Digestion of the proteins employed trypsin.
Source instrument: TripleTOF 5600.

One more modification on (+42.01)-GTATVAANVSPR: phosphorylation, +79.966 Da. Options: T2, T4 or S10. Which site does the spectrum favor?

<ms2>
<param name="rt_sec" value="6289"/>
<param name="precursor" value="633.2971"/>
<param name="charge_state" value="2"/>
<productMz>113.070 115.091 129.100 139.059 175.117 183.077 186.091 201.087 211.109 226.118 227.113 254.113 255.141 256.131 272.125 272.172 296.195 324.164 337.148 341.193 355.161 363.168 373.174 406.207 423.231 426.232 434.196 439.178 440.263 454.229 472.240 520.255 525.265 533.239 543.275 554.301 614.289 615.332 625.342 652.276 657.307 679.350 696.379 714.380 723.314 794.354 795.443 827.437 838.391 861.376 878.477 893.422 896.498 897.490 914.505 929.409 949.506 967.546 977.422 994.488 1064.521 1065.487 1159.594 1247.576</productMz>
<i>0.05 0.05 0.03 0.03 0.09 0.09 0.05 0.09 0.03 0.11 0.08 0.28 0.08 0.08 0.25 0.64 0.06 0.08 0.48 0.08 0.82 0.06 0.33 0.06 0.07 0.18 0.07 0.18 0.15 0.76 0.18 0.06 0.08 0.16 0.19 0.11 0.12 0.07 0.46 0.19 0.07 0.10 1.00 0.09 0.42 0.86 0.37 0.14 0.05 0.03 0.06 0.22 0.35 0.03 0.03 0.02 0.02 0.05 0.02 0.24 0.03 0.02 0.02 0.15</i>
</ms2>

The site is S10: (+42.01)-GTATVAANVS(+79.97)PR. The site that agrees with b_4 at 373.174, y_6 at 723.314 and y_7 at 794.354 is S10 and not T4. Compatible with b_4 at 373.174, y_6 at 723.314 and y_7 at 794.354: S10. Not compatible: T2.

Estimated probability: 99%
What each peak is: 175.117 = y_1; 183.077 = b_2-H2O; 201.087 = b_2; 254.113 = b_3-H2O; 255.141 = y_2-NH3; 272.125 = b_3; 272.172 = y_2; 341.193 = y_3-H3PO4; 355.161 = b_4-H2O; 373.174 = b_4; 439.178 = y_3; 440.263 = y_4-H3PO4; 454.229 = b_5-H2O; 472.240 = b_5; 525.265 = b_6-H2O; 543.275 = b_6; 554.301 = y_5-H3PO4; 625.342 = y_6-H3PO4; 652.276 = y_5; 696.379 = y_7-H3PO4; 723.314 = y_6; 794.354 = y_7; 795.443 = y_8-H3PO4; 827.437 = b_9; 893.422 = y_8; 896.498 = y_9-H3PO4; 967.546 = y_10-H3PO4; 994.488 = y_9